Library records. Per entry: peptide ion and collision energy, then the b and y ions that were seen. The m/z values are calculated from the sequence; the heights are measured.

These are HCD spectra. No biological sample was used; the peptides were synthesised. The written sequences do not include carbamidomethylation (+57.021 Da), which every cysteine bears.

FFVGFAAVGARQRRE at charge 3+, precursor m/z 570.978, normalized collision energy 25
x=295.144 y=38 "b2"
x=394.213 y=4 "b3"
x=557.315 y=12 "y10^2"
x=630.850 y=12 "y11^2"
x=659.360 y=69 "y12^2"
x=708.895 y=100 "y13^2"
x=782.436 y=12 "b14^2"

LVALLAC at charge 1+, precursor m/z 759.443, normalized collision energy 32
x=179.048 y=25 "y1"
x=213.160 y=25 "b2"
x=250.086 y=31 "y2"
x=284.197 y=100 "b3"
x=363.170 y=13 "y3"
x=397.281 y=51 "b4"
x=476.254 y=4 "y4"
x=510.365 y=9 "b5"
x=581.402 y=3 "b6"

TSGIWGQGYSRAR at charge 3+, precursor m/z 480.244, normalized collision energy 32
x=175.119 y=6 "y1"
x=189.087 y=9 "b2"
x=246.108 y=9 "b3"
x=246.156 y=2 "y2"
x=359.193 y=1 "b4"
x=419.220 y=2 "y7^2"
x=447.731 y=32 "y8^2"
x=540.770 y=100 "y9^2"
x=597.312 y=15 "y10^2"
x=625.823 y=81 "y11^2"
x=669.339 y=31 "y12^2"
x=709.374 y=2 "y6"
x=894.454 y=2 "y8"

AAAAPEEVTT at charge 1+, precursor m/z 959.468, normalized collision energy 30
x=143.081 y=7 "b2"
x=214.119 y=52 "b3"
x=221.113 y=8 "y2"
x=285.156 y=30 "b4"
x=320.182 y=2 "y3"
x=382.208 y=7 "b5"
x=449.224 y=5 "y4"
x=511.251 y=10 "b6"
x=640.294 y=32 "b7"
x=675.320 y=100 "y6"
x=739.362 y=28 "b8"
x=746.357 y=15 "y7"
x=840.410 y=7 "b9"

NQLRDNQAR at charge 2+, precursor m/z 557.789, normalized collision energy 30
x=175.119 y=67 "y1"
x=243.109 y=46 "b2"
x=246.156 y=10 "y2"
x=356.193 y=8 "b3"
x=371.186 y=6 "b6^2"
x=374.215 y=10 "y3"
x=380.196 y=5 "y6^2"
x=435.215 y=13 "b7^2"
x=436.738 y=8 "y7^2"
x=470.733 y=6 "b8^2"
x=488.258 y=100 "y4"
x=500.768 y=8 "y8^2"
x=512.294 y=12 "b4"
x=603.284 y=28 "y5"
x=627.321 y=87 "b5"
x=741.364 y=11 "b6"
x=869.422 y=14 "b7"
x=940.460 y=39 "b8"

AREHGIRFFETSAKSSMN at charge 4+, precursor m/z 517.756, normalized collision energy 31
x=133.061 y=100 "y1"
x=264.101 y=2 "y2"
x=372.202 y=5 "b9^3"
x=410.730 y=2 "b7^2"
x=415.216 y=25 "b10^3"
x=448.898 y=13 "b11^3"
x=484.265 y=3 "b8^2"
x=544.286 y=4 "b14^3"
x=557.799 y=10 "b9^2"
x=566.260 y=9 "y5"
x=573.297 y=10 "b15^3"
x=602.308 y=29 "b16^3"
x=622.320 y=53 "b10^2"
x=637.297 y=13 "y6"
x=645.988 y=8 "b17^3"
x=664.353 y=14 "b6"
x=672.844 y=13 "b11^2"
x=716.360 y=8 "b12^2"
x=724.329 y=10 "y7"
x=751.879 y=29 "b13^2"
x=815.926 y=16 "b14^2"
x=825.377 y=3 "y8"
x=859.442 y=1 "b15^2"

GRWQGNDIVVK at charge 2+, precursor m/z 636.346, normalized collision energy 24
x=147.113 y=44 "y1"
x=214.130 y=5 "b2"
x=246.181 y=61 "y2"
x=345.250 y=17 "y3"
x=400.209 y=1 "b3"
x=407.683 y=7 "b7^2"
x=458.334 y=34 "y4"
x=464.225 y=18 "b8^2"
x=513.759 y=31 "b9^2"
x=528.268 y=5 "b4"
x=529.785 y=3 "y9^2"
x=563.294 y=13 "b10^2"
x=607.836 y=3 "y10^2"
x=699.332 y=3 "b6"
x=744.425 y=5 "y7"
x=814.359 y=59 "b7"
x=872.484 y=2 "y8"
x=927.443 y=44 "b8"
x=1026.512 y=100 "b9"
x=1058.563 y=8 "y9"
x=1125.580 y=55 "b10"

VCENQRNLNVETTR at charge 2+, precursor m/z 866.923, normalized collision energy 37
x=175.119 y=100 "y1"
x=260.106 y=63 "b2"
x=377.214 y=88 "y3"
x=506.257 y=18 "y4"
x=564.764 y=26 "b9^2"
x=605.325 y=22 "y5"
x=672.853 y=73 "y11^2"
x=719.368 y=22 "y6"
x=832.452 y=23 "y7"
x=946.495 y=76 "y8"
x=1128.521 y=27 "b9"
x=1356.632 y=46 "b11"

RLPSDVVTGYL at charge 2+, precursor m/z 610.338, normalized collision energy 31
x=132.102 y=12 "y1"
x=270.192 y=3 "b2"
x=295.165 y=22 "y2"
x=334.690 y=6 "b6^2"
x=352.187 y=3 "y3"
x=384.224 y=4 "b7^2"
x=434.748 y=5 "b8^2"
x=453.234 y=4 "y4"
x=463.259 y=2 "b9^2"
x=569.304 y=27 "b5"
x=668.373 y=51 "b6"
x=767.441 y=43 "b7"
x=868.489 y=22 "b8"
x=925.510 y=100 "b9"
x=1088.573 y=18 "b10"